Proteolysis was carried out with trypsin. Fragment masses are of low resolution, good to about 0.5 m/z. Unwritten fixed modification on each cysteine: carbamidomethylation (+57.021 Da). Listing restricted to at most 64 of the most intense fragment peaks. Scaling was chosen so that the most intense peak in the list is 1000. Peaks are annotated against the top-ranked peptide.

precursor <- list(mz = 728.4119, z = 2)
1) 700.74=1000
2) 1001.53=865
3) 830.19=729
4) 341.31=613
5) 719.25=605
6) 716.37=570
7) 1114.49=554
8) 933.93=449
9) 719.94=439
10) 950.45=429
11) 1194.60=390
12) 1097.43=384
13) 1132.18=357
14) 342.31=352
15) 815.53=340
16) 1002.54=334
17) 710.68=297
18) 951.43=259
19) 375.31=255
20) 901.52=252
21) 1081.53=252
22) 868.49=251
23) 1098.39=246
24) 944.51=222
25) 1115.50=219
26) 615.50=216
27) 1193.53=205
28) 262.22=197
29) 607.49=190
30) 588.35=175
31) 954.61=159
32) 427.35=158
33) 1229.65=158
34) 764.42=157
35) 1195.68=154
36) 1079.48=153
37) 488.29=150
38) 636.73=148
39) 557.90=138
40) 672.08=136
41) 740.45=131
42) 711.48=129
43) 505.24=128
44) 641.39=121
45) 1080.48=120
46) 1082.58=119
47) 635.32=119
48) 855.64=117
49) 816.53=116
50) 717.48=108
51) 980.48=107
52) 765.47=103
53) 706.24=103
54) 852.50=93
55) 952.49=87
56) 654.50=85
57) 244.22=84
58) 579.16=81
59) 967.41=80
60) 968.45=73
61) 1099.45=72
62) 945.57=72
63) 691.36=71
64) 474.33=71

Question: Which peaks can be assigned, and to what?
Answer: 244.22: y2-H2O; 262.22: y2; 375.31: y3; 427.35: a4; 474.33: y4; 557.90: y10²⁺; 588.35: y5; 615.50: y11²⁺; 641.39: b6; 672.08: y12²⁺; 716.37: y6; 717.48: y6 13C; 719.25: prec-H2O²⁺; 740.45: b7; 815.53: y7; 816.53: y7 13C; 868.49: b8; 944.51: y8; 945.57: y8 13C; 1001.53: y9; 1002.54: y9 13C; 1081.53: b10; 1082.58: b10 13C; 1114.49: y10; 1115.50: y10 13C; 1194.60: b11; 1195.68: b11 13C; 1229.65: y11

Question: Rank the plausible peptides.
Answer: LLDIGEVQNVISR - high, 99%

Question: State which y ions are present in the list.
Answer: y2, y3, y4, y5, y6, y7, y8, y9, y10, y11 and y12.

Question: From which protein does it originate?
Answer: Sulfhydryl light chain (A0A8W8I9X7), residues 59 to 71; the same sequence is also encoded elsewhere (other genes: 5).

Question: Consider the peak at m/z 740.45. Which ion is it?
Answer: The ion at m/z 740.45 is b7, corresponding to the first 7 residues (LLDIGEV), charge 1+.